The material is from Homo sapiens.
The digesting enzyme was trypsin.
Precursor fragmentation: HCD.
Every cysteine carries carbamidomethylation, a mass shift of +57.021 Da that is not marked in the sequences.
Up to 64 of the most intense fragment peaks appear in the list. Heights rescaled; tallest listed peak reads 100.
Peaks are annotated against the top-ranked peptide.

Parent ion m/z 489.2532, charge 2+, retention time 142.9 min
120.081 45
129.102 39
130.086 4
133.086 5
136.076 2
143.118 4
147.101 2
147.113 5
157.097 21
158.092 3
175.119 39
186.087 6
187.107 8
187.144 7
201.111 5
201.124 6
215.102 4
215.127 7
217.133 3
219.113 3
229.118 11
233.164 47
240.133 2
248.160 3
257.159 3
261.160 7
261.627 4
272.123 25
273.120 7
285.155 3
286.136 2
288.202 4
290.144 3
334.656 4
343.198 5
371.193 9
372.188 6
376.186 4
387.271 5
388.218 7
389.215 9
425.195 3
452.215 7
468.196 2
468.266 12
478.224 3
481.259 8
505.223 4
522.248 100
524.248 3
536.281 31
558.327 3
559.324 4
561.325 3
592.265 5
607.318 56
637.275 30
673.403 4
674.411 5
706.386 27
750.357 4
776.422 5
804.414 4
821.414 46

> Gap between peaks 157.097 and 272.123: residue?
Here the gap is 115.026, a match for aspartate (D) with its residue mass of 115.027.

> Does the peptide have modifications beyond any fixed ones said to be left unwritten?
Yep: carbamylation on the N-terminus.

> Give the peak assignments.
175.119: y1 +R | 290.144: y2 +D | 389.215: y3 +V | 536.281: y4 +F | 607.318: y5 +A | 706.386: y6 +V | 821.414: y7 +D | 157.097: b1 +(carb)-I | 272.123: b2 +D | 371.193: b3 +V | 158.092: y1-NH3 | 273.120: y2-NH3 | 372.188: y3-NH3 | 129.102: a1 | 343.198: a3 | 187.107: internal DV-CO | 215.102: internal DV | 219.113: internal AF | 120.081: imm. F

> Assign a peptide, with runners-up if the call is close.
(carb)-IDVAFVDR [0.99]

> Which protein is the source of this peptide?
Pachytene checkpoint protein 2 homolog (TRIP13, Q15645), residues 305 to 312.

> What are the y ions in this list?
y1, y2, y3, y4, y5, y6 and y7.